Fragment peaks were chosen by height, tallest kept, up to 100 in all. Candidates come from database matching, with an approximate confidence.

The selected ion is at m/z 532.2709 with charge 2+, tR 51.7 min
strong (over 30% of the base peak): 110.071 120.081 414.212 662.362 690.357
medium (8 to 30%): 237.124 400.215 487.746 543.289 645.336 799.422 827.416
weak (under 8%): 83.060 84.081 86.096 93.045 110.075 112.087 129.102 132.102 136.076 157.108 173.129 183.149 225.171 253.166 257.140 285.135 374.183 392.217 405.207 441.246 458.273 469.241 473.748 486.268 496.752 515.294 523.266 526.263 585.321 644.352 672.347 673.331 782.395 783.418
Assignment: RLSEGFHFA (confident, 99%)
Modifications: none
Molecular formula: C49H70N14O13
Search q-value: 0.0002
Protein: KICSTOR complex protein SZT2 (SZT2, Q5T011)
Residues: 826-834
Order taken from the database: R1-E4
Ion assignments:
* 86.096 = imm L/I
* 110.071 = imm H
* 112.087 = imm R-17
* 120.081 = imm F
* 237.124 = y2
* 253.166 = b2-17
* 257.140 = internal FH-28
* 285.135 = internal FH
* 374.183 = y3
* 405.207 = b7-18(2+)
* 414.212 = b7(2+)
* 458.273 = a4
* 469.241 = b4-17
* 486.268 = b4
* 487.746 = b8(2+)
* 515.294 = a5
* 523.266 = prec-18(2+)
* 526.263 = b5-17
* 543.289 = b5
* 662.362 = a6
* 672.347 = b6-18
* 673.331 = b6-17
* 690.357 = b6
* 799.422 = a7
* 827.416 = b7

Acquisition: In terms of species, the sample is from Homo sapiens. Recorded for this sample: run type: fraction series; strain: SK-N-MC expressing HLA-A*02:01; material: cells; health: Ewing sarcoma; treatment: interferon gamma; dose: 100 IU/mL; time: 24 h; extract: HLA class I peptides (bb7.2 immunoprecipitation); fraction: 1. Enzyme: none (no digestion step). Spectra from Orbitrap Fusion, fragmentation method HCD.